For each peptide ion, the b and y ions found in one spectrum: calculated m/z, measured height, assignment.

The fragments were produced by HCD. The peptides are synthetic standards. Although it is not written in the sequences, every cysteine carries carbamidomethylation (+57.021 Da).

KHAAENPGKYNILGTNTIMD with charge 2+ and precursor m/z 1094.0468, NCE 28
265.0853;81 = y2+
266.1612;189 = b2+
337.1983;135 = b3+
408.2354;108 = b4+
537.2780;189 = b5+
651.3209;486 = b6+
662.3439;54 = b12++
718.8859;108 = b13++
797.9205;81 = b15++
805.3951;81 = b8+
854.9419;324 = b16++
864.4131;162 = y8+
905.4658;756 = b17++
933.4901;135 = b9+
962.0078;999 = b18++
1027.5281;594 = b19++
1029.9993;189 = y19++
1096.5535;81 = b10+
1210.5963;81 = b11+
1323.6804;81 = b12+
1436.7645;135 = b13+

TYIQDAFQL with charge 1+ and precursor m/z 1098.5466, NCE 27
260.1605;240 = y2+
265.1183;579 = b2+
378.2024;370 = b3+
407.2289;180 = y3+
478.2660;80 = y4+
506.2609;300 = b4+
593.2930;170 = y5+
621.2878;539 = b5+
692.3250;999 = b6+
721.3515;390 = y6+
834.4356;250 = y7+
839.3934;819 = b7+
967.4520;529 = b8+

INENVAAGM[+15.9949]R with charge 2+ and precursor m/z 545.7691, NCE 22
175.1190;30 = y1+
228.1343;380 = b2+
322.1544;20 = y2+
357.1768;190 = b3+
379.1758;270 = y3+
432.2056;50 = y8++
450.2129;330 = y4+
471.2198;120 = b4+
489.2271;230 = y9++
521.2501;999 = y5+
570.2882;330 = b5+
620.3185;180 = y6+
641.3253;80 = b6+
712.3624;70 = b7+
734.3614;300 = y7+
863.4040;500 = y8+
916.4193;10 = b9+
977.4469;130 = y9+

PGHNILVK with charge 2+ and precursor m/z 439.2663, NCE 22
147.1128;420 = y1+
155.0815;110 = b2+
246.1812;250 = y2+
292.1404;90 = b3+
316.6794;110 = b6++
359.2653;90 = y3+
362.2292;999 = y6++
366.2136;30 = b7++
390.7400;440 = y7++
406.1833;80 = b4+
519.2674;210 = b5+
586.3923;200 = y5+
632.3515;410 = b6+
723.4512;260 = y6+
731.4199;390 = b7+
780.4727;390 = y7+

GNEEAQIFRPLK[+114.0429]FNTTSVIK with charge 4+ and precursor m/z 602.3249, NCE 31
147.1128;170 = y1+
172.0717;430 = b2+
260.1969;130 = y2+
301.1143;130 = b3+
359.2653;30 = y3+
430.1569;10 = b4+
446.2973;90 = y4+
455.2556;20 = y8++
501.1940;10 = b5+
547.3450;160 = y5+
555.6543;60 = y13+++
576.3246;70 = y9++
593.3489;90 = y14+++
636.0352;30 = y15+++
648.3926;290 = y6+
659.7142;70 = y16+++
681.3930;140 = y11++
759.4435;230 = y12++
762.4356;190 = y7+
832.9778;999 = y13++
889.5198;859 = y14++
909.5040;210 = y8+
953.5491;160 = y15++
989.0676;130 = y16++
1151.6418;20 = y9+
1361.7787;20 = y11+